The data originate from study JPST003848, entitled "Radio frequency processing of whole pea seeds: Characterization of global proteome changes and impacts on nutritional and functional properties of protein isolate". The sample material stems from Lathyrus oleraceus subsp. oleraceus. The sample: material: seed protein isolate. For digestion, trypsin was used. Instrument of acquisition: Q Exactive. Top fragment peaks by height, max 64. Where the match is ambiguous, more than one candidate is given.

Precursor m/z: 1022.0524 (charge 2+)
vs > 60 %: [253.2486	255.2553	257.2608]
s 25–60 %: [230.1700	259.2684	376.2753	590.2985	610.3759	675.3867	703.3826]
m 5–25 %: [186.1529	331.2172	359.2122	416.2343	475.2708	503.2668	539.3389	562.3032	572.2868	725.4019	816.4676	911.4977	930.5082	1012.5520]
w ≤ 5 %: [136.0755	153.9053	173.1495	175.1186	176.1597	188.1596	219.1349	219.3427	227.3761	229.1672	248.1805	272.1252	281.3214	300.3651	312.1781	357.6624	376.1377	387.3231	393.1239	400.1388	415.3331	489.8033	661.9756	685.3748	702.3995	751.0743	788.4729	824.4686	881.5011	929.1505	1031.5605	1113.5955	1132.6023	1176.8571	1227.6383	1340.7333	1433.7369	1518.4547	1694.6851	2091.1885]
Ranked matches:
  (tmt)-EGSSIINTTSVN(deam)AYK(tmt)	99%
Modifications: a TMT 6/10/11-plex tag on the N-terminus, deamidation on N12 and a TMT 6/10/11-plex tag on K15 | Formula: C83[13C]8H149N19[15N]2O31 | Theoretical neutral mass: 2042.0937 Da | Precursor error: -1.7 ppm | Bonds covered: 14 of 14
Fragment ions: 230.1700 -> whole tag; 590.2985 -> b4; 610.3759 -> y3; 703.3826 -> b5; 376.2753 -> y1; 675.3867 -> a5; 562.3032 -> a4; 816.4676 -> b6; 503.2668 -> b3; 359.2122 -> b1; 539.3389 -> y2; 930.5082 -> b7; 725.4019 -> y4; 1012.5520 -> y7; 911.4977 -> y6; 475.2708 -> a3; 331.2172 -> a1; 572.2868 -> b4-H2O; 416.2343 -> b2; 1031.5605 -> b8; 824.4686 -> y5; 788.4729 -> a6; 1227.6383 -> y9; 685.3748 -> b5-H2O; 1433.7369 -> b12; 1132.6023 -> b9; 1113.5955 -> y8; 1340.7333 -> y10; 136.0755 -> imm. Y